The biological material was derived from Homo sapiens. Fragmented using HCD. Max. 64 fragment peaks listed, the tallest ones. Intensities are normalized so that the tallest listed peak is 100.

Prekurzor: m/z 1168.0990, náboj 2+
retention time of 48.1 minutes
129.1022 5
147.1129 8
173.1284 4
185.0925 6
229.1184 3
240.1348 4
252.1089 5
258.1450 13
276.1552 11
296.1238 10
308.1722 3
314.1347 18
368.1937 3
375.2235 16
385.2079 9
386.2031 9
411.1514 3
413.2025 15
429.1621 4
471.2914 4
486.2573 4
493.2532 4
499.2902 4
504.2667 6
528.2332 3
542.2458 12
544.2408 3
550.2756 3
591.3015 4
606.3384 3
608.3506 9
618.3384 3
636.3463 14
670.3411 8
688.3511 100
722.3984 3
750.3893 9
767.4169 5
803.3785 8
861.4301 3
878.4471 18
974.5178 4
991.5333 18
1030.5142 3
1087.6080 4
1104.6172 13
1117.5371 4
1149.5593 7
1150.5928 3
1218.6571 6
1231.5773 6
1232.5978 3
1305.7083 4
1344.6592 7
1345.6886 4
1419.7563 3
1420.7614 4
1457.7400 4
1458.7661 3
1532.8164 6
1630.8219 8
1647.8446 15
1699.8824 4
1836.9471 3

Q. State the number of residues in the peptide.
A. It has 21 residues.

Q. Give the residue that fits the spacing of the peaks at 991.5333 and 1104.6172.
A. A gap of 113.0839 fits leucine or isoleucine (L/I), residue mass 113.0841.

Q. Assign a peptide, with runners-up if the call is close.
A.
  SLQGLHNQLLNSNLDPSEVEK	99%

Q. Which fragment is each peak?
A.
y1-H2O: 129.1022
y1: 147.1129
a2: 173.1284
internal PS: 185.0925
internal LD: 229.1184
internal HN: 252.1089
y2-H2O: 258.1450
y2: 276.1552
internal PSE-H2O: 296.1238
internal GLH: 308.1722
internal PSE: 314.1347
b4-H2O: 368.1937
y3: 375.2235
b4: 386.2031
internal LDPS: 413.2025
internal DPSE: 429.1621
a5: 471.2914
y4-H2O: 486.2573
internal LHNQ: 493.2532
b5: 499.2902
y4: 504.2667
internal PSEVE: 542.2458
y5: 591.3015
a6: 608.3506
b6-H2O: 618.3384
b6: 636.3463
y6-H2O: 670.3411
y6: 688.3511
a7: 722.3984
b7: 750.3893
y7: 803.3785
b8: 878.4471
b9: 991.5333
y9: 1030.5142
b10: 1104.6172
y10: 1117.5371
b11: 1218.6571
y11: 1231.5773
y12: 1344.6592
y13: 1457.7400
b14: 1532.8164
b15-NH3: 1630.8219
b15: 1647.8446

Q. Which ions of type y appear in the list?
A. y1, y2, y3, y4, y5, y6, y7, y9, y10, y11, y12 and y13.

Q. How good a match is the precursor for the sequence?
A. Referenced to the computed m/z of 1168.0981, the error is +0.8 ppm.

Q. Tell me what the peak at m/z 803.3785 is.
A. The annotation at m/z 803.3785 is y7, which stands for the last 7 residues (DPSEVEK), charge 1+.

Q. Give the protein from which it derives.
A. Valine--tRNA ligase (VARS1, P26640), residues 881 to 901.